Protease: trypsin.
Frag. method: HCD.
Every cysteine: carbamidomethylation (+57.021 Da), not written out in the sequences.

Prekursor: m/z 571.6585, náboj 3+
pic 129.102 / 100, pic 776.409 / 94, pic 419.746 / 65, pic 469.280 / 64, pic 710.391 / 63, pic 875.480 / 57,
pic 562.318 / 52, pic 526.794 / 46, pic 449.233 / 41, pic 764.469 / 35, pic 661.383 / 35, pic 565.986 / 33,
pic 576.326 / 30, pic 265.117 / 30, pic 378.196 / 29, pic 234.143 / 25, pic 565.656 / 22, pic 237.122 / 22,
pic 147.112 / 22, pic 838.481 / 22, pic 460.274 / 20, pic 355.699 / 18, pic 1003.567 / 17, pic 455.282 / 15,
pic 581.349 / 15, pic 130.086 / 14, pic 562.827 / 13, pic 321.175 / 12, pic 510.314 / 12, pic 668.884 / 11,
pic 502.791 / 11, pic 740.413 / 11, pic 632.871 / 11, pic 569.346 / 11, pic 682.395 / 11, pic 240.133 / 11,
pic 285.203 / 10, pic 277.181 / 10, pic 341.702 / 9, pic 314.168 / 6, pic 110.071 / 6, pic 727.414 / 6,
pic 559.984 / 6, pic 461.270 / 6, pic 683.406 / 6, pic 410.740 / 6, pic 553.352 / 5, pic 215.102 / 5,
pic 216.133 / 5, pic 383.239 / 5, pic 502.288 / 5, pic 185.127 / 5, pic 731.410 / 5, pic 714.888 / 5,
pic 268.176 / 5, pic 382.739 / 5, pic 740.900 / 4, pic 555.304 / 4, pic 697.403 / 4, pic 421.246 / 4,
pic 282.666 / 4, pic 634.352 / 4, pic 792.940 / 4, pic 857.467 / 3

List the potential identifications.
RKPQAEKVDVIAGSSK
Certainty: near certain
Alternative assignments: none in contention

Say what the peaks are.
129.102: y1-18 | 130.086: y1-17 | 147.112: y1 | 185.127: int IA | 215.102: int VD | 216.133: y2-18 | 234.143: y2 | 268.176: b2-17 | 282.666: b5-17^2+ | 285.203: b2 | 314.168: int VDV | 321.175: y3 | 355.699: b6^2+ | 378.196: y4 | 410.740: b7-18^2+ | 419.746: b7^2+ | 449.233: y5 | 460.274: b8-18^2+ | 469.280: b8^2+ | 502.288: y10^2+ | 510.314: b4 | 526.794: b9^2+ | 553.352: a5 | 562.318: y6 | 565.656: prec-18^3+ | 565.986: prec-17^3+ | 576.326: b10^2+ | 581.349: b5 | 632.871: b11^2+ | 661.383: y7 | 682.395: a6 | 710.391: b6 | 714.888: y14^2+ | 731.410: b14-18^2+ | 740.413: b14^2+ | 776.409: y8 | 838.481: b7 | 857.467: y9-18 | 875.480: y9 | 1003.567: y10

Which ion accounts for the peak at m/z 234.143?
m/z 234.143 corresponds to y2, i.e. the last 2 residues (SK), charge 1+.